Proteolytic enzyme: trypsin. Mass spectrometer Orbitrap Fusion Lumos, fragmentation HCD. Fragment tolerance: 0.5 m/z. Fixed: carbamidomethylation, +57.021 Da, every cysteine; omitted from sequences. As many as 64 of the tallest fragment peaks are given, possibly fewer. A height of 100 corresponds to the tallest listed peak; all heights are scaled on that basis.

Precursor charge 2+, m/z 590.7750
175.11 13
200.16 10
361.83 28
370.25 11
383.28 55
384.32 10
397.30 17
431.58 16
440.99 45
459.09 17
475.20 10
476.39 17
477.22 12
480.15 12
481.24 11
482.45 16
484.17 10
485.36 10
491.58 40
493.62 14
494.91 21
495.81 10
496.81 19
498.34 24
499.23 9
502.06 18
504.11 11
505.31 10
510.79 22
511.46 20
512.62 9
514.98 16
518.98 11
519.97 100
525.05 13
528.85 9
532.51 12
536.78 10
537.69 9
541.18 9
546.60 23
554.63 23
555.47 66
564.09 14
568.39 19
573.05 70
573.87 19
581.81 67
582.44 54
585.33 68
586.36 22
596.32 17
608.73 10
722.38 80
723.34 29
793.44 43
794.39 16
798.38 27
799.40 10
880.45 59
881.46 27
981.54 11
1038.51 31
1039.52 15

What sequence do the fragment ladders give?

The precursor ion at m/z 590.7750 carries charge 2+, so its neutral mass is 1179.535 Da.

y ions read from the C-terminal end; the starting point is water plus a proton (19.018):
y1 175.11: +156.09 = R
y3 383.28: +208.17 = a gap, perhaps A + H
y4 498.34: +115.06 = D
y5 585.33: +86.99 = S
y6 722.38: +137.05 = H
y7 793.44: +71.06 = A
y8 880.45: +87.01 = S
y9 981.54: +101.09 = T
y10 1038.51: +56.97 = G
Last y -> MH+ (whole peptide): 142.03 = a mass that would fit A + A

The b series goes from the N-terminus, and its starting value is a proton (1.007):
b ion 200.16: +199.15 = a gap, perhaps A + K/Q
b ion 596.32: +396.16 = an unassigned stretch
b ion 798.38: +202.06 = a gap, perhaps A + M, or D + S, or T + T
Gap from the last b ion to MH+ - H2O: 364.15 = an unassigned stretch

Result: [142.03]GTSAHSD[208.17]R, incomplete where a mass is shown.

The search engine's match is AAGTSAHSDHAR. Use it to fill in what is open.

The gap of 142.03 is AA, calculated 142.074.
The gap of 208.17 is HA, calculated 208.096.
Its calculated mass is 1179.538 Da, and the precursor gives 1179.535.

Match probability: 99%
Explained peaks: 175.11 y1 | 200.16 b3 | 361.83 y6^2 | 370.25 b5-H2O | 383.28 y3 | 384.32 y3 iso1 | 397.30 y7^2 | 440.99 y8^2 | 491.58 y9^2 | 498.34 y4 | 499.23 y4 iso1 | 519.97 y10^2 | 555.47 y11^2 | 581.81 p-H2O^2 | 585.33 y5 | 586.36 y5 iso1 | 596.32 b7 | 722.38 y6 | 723.34 y6 iso1 | 793.44 y7 | 794.39 y7 iso1 | 798.38 b9 | 799.40 b9 iso1 | 880.45 y8 | 881.46 y8 iso1 | 981.54 y9 | 1038.51 y10 | 1039.52 y10 iso1